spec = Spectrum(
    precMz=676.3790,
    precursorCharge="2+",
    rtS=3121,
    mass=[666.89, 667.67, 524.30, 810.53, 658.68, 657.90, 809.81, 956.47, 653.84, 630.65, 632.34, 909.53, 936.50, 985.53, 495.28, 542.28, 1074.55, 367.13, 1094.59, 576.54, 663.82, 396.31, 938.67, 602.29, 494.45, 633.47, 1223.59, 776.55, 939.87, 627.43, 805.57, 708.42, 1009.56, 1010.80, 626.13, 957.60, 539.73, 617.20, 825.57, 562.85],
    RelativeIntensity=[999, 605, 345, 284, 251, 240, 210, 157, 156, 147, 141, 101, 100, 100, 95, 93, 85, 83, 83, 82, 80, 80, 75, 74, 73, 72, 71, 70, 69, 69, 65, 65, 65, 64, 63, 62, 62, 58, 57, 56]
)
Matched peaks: 396.31 y3, 495.28 y4, 524.30 b6-H2O, 542.28 b6, 562.85 y10^2, 666.89 parent-H2O^2, 810.53 y7, 909.53 y8, 938.67 b10-H2O, 956.47 b10, 957.60 b10 isotope, 1223.59 y11
Interpretation: AGVNTVTTLVENK[Label:13C(6)] (high, 99%)
Modified residues: a heavy SILAC label on K13 | Precursor error: -1.2 ppm | Explained intensity: 42% | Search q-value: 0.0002 | Order not fixed by the main ion series: A1-G2, N4-T5, T7-L9, E11-K13

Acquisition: Species sampled: Mus musculus. Recorded for this sample: strain: TtT/GF; material: cultured cells; silac mix: vehicle (light) and SB431542 TGFβ receptor I inhibitor (heavy); fraction: fraction 9. The proteins underwent trypsin digestion. The instrument in this experiment was LTQ Orbitrap. Expect fragment mass errors of up to 0.5 m/z.